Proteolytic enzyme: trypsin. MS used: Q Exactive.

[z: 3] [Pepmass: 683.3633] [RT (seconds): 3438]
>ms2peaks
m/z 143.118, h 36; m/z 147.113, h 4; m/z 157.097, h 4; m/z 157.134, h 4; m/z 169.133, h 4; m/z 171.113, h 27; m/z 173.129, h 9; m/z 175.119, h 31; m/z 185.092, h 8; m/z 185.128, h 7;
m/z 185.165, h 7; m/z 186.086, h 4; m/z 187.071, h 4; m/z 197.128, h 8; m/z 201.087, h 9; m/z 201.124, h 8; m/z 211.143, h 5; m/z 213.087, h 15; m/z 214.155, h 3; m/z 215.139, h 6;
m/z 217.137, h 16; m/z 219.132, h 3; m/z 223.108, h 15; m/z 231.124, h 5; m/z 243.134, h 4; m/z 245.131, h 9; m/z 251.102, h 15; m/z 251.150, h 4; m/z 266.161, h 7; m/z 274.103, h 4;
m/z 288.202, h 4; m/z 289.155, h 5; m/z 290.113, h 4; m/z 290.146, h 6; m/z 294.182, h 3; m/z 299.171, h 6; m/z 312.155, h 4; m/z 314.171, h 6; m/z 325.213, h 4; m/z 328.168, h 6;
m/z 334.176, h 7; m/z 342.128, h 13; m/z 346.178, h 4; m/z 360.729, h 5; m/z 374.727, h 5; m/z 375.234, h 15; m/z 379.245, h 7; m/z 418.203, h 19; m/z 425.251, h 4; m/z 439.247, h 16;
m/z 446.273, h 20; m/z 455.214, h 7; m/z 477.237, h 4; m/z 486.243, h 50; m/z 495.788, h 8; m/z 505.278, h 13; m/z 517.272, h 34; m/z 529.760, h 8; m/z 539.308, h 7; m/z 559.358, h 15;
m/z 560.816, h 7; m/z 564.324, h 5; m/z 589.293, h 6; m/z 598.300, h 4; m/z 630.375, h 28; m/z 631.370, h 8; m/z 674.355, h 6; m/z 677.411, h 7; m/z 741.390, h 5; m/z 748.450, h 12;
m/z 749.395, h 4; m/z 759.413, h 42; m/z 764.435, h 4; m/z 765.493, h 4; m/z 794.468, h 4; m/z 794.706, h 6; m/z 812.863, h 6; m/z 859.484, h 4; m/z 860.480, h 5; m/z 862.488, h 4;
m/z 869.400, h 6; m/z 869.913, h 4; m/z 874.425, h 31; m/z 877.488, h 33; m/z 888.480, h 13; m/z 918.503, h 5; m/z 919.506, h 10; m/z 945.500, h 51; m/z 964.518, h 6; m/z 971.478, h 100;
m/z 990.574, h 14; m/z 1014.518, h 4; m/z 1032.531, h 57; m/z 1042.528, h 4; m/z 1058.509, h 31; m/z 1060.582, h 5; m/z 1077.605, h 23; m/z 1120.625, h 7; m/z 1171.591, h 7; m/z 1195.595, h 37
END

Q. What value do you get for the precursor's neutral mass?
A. 2047.068 Da = 3 × (m/z − 1.00728).

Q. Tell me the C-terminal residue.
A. R (arginine).

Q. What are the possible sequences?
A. KHLGQLAELSPDELVQDR (99%)

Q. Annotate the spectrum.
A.
m/z 971.478: y8
m/z 486.243: y8(2+)
m/z 143.118: LG-CO internal
m/z 517.272: y4
m/z 877.488: b8
m/z 175.119: y1
m/z 1058.509: y9
m/z 874.425: y7
m/z 171.113: LG internal
m/z 1077.605: b10
m/z 418.203: y3
m/z 439.247: b8(2+)
m/z 213.087: PD internal
m/z 990.574: b9
m/z 342.128: PDE internal
m/z 748.450: b7
m/z 201.087: AE internal
m/z 173.129: LS-CO internal
m/z 185.092: SP internal
m/z 201.124: LS internal
m/z 495.788: b9(2+)
m/z 529.760: y9(2+)
m/z 185.128: LA internal
m/z 1171.591: y10
m/z 455.214: PDEL internal
m/z 379.245: b3
m/z 677.411: b6
m/z 266.161: b2
m/z 539.308: b10(2+)
m/z 290.146: y2
m/z 215.139: EL-CO internal
m/z 299.171: LGQ internal
m/z 314.171: LAE internal
m/z 374.727: b7(2+)
m/z 564.324: b5
m/z 741.390: y6-H2O
m/z 1060.582: b10-NH3
m/z 186.086: GQ internal
m/z 477.237: y8-H2O(2+)
m/z 157.134: LA-CO internal
m/z 157.097: SP-CO internal
m/z 859.484: b8-H2O
m/z 243.134: EL internal
m/z 251.150: HL internal

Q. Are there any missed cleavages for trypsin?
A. Count: 1. Location: after K1.